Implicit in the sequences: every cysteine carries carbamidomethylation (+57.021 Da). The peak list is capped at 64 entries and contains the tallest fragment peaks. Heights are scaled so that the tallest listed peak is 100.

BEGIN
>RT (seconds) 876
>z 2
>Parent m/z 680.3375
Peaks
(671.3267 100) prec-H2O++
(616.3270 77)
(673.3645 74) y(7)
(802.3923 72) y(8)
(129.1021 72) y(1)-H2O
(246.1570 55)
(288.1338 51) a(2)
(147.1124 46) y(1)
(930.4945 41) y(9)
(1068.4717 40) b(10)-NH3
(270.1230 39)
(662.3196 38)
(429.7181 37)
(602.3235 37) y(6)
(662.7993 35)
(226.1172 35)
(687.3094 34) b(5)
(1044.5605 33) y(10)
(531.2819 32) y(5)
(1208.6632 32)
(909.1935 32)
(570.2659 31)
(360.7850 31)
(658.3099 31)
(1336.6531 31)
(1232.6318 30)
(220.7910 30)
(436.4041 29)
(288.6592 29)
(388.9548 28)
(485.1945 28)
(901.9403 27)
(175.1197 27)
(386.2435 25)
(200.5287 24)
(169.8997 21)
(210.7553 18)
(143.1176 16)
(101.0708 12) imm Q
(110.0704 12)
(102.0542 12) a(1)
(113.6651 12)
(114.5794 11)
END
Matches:
1. EWNKEAAANAQK	99%
Elemental formula: C58H90N18O20
Theoretical neutral mass: 1358.6579 Da
Mass error: +1.9 ppm
Matched intensity: 43%
Bond coverage: 7 of 11
Precursor neutral mass: 1358.660 Da
Residues the ladder does not order: E1-W2, A8-Q11

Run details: MS/MS fragmentation: HCD. Source: synthetic peptides.